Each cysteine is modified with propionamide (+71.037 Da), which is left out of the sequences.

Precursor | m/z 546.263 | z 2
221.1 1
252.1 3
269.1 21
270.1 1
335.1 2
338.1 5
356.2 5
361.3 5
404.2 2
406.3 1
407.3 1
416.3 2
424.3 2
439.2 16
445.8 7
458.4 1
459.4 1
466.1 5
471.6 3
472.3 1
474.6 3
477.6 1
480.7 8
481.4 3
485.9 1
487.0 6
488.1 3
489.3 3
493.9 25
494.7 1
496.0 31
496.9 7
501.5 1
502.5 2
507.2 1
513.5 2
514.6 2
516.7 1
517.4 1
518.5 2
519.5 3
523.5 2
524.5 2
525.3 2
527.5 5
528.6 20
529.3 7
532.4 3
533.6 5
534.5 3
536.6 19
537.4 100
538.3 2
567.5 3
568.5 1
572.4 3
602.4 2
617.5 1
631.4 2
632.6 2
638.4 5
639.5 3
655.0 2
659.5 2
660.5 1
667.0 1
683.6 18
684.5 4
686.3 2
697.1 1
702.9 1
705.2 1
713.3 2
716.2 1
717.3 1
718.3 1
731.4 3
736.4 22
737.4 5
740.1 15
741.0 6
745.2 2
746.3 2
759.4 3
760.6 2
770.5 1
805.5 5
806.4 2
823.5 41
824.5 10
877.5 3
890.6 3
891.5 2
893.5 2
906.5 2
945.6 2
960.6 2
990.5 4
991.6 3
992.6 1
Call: MHSPYDTIK [99%]
PTMs: none
Chemical formula: C48H74N12O15S
Theoretical neutral mass: 1090.5117 Da
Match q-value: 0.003
Observed mass: 1090.511 Da
Order not shown by the fragments: P4-D6, T7-K9
Ion assignments:
mz,ion
269.1,b2
338.1,b3-18
356.2,b3
361.3,y3
480.7,y8(2+)
537.4,precursor-18(2+)
731.4,b6
736.4,y6
737.4,y6 isotope
805.5,y7-18
823.5,y7
824.5,y7 isotope
960.6,y8

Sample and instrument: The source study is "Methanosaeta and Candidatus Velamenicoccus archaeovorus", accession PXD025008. Conditions of this sample: run type: fraction series; organism: Methanosaeta and Candidatus Velamenicoccus archaeovorus (enrichment culture); material: cells; medium: methanogenic medium with limonene as carbon source; extract: 10 000 S pellet (10kS cells); fraction: gel slice 10. Proteins were cut into peptides with trypsin. The peptide ions were fragmented by CID; the mass spectrometer was LTQ Orbitrap Velos. Fragment masses are of low resolution, good to about 0.5 m/z.